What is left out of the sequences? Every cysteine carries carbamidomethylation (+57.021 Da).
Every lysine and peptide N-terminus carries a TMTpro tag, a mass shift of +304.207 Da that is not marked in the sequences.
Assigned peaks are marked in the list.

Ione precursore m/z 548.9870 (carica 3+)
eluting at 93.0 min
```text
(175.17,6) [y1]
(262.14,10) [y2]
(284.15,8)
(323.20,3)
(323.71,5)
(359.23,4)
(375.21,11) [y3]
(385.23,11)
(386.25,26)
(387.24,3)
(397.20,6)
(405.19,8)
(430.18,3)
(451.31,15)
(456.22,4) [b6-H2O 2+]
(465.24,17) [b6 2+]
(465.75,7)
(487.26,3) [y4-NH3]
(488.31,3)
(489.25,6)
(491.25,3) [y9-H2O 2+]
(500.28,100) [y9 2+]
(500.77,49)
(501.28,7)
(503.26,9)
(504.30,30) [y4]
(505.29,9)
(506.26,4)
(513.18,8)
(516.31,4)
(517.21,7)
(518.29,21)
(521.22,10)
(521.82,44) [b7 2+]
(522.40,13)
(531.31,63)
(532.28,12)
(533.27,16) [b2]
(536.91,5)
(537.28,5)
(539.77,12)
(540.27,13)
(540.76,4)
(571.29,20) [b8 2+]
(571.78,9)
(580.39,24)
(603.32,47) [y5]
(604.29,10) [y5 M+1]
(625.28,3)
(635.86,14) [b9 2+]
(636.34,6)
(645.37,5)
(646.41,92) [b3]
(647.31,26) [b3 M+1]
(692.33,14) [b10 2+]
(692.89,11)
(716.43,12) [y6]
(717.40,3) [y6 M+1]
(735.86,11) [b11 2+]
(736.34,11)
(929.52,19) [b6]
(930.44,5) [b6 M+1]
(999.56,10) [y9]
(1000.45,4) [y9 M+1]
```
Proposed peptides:
#1 EVLPGEIVEISR (prob. 0.99)
Modifications: only the fixed ones
Share of listed intensity explained: 55%
Measured neutral mass: 1643.939 Da
Residues the ladder does not order: E1-V2, P4-E6

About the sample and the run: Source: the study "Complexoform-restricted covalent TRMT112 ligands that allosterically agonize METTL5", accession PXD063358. Sample origin: Homo sapiens. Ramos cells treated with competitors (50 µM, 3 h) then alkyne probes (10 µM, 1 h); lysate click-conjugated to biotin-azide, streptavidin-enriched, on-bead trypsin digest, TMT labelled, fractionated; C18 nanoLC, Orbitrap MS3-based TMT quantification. Sample conditions: strain: Ramos; material: cells; extract: streptavidin enrichment of probe-labelled proteins (protein-directed ABPP); method: TMT multiplex, MS3, Orbitrap; multiplexed conditions: DMSO or competitors FWG-1A, FWG-1B, FWG-2A, FWG-2B (50 µM, 3 h) followed by alkyne probes FWG-3A, FWG-3B, FWG-4A, FWG-4B (10 µM, 1 h); fraction: 04. Enzyme: trypsin. Method used for fragmentation: CID. Low-resolution MS/MS; allow 0.5 m/z on fragment masses.